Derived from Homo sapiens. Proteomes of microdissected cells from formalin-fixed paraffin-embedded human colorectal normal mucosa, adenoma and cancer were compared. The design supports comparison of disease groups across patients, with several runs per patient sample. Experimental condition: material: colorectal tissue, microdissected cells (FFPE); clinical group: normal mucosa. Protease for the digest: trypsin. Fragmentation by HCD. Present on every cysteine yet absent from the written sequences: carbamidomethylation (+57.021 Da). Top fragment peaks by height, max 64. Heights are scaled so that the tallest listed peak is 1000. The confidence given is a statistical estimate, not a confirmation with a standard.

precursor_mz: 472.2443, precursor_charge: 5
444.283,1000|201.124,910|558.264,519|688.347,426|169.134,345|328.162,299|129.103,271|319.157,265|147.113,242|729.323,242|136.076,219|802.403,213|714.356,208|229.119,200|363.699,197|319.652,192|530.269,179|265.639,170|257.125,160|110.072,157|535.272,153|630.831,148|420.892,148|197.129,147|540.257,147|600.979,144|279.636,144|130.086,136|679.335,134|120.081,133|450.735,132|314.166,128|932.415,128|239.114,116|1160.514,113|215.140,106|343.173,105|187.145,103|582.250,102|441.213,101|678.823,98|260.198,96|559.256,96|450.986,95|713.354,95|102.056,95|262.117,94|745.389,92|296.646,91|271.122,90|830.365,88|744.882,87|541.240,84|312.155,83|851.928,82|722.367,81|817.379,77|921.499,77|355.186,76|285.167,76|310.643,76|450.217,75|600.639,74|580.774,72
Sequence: GERQSPVDIDTHTAKYDPSLK
How sure: near certain, 99%
Elemental formula: C101H161N29O36 | Calculated mass: 2356.1659 Da | Precursor error: +8.1 ppm | Bonds covered: 12 of 20 | Source protein: Carbonic anhydrase 2 (CA2, P00918) | Organism: Homo sapiens
Ions assigned: y1 (147.113), y2 (260.198), y4 (444.283), y6 (722.367), y8 (921.499), y11 2+ (630.831), y11 3+ (420.892), y12 2+ (688.347), y13 2+ (744.882), y14 2+ (802.403), y14 3+ (535.272), y15 2+ (851.928), y16 3+ (600.639), b3 (343.173), b5 (558.264), b5 2+ (279.636), b6 2+ (328.162), y1-H2O (129.103), y1-NH3 (130.086), y12-H2O 2+ (679.335), b5-H2O (540.257), b5-NH3 (541.240), b5-NH3 2+ (271.122), b6-H2O 2+ (319.157), b6-NH3 2+ (319.652), a5 (530.269), int PV-CO (169.134), int PV (197.129), int SL (201.124), int DI (229.119), int TH (239.114), int RQ (285.167), int PVD (312.155), imm. E (102.056), imm. H (110.072), imm. Y (136.076), y16 3+ isotope (600.979), y13 2+ isotope (745.389)